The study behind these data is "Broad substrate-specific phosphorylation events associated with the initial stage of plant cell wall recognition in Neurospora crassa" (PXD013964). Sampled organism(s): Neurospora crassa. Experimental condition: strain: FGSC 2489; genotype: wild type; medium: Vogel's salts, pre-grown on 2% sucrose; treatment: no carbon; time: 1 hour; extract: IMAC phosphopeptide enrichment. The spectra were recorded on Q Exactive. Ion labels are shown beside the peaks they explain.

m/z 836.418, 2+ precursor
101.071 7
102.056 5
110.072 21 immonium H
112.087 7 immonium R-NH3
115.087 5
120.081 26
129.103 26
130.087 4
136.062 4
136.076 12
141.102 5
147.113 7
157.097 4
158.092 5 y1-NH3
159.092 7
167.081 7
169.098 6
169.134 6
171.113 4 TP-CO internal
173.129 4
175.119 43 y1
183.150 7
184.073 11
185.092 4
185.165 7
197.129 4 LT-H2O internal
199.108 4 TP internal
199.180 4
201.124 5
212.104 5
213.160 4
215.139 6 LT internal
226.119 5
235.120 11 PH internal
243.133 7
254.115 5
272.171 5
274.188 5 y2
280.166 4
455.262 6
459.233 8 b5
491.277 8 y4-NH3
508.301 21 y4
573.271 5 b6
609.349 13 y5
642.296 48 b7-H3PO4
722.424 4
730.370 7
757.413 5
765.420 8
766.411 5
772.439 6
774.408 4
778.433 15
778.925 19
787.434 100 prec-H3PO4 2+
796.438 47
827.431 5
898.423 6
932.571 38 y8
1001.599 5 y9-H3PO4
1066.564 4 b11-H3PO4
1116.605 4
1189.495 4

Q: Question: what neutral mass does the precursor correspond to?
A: Neutral mass = 2 × (m/z − 1.00728) = 1670.821 Da.

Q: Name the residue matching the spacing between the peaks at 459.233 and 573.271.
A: The spacing of 114.038 matches asparagine (N), whose residue mass is 114.043.

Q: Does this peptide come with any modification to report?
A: Yes, the peptide carries phosphorylation on S7.

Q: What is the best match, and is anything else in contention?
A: SSAGRNS[Phospho]PLLTPHVR
Chance of being right: 99%

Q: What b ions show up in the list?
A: b5 and b6.

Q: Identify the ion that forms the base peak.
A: The peak at m/z 787.434 belongs to prec-H3PO4 2+, i.e. the whole peptide after loss of phosphoric acid.

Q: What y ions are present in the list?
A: y1, y2, y4, y5 and y8.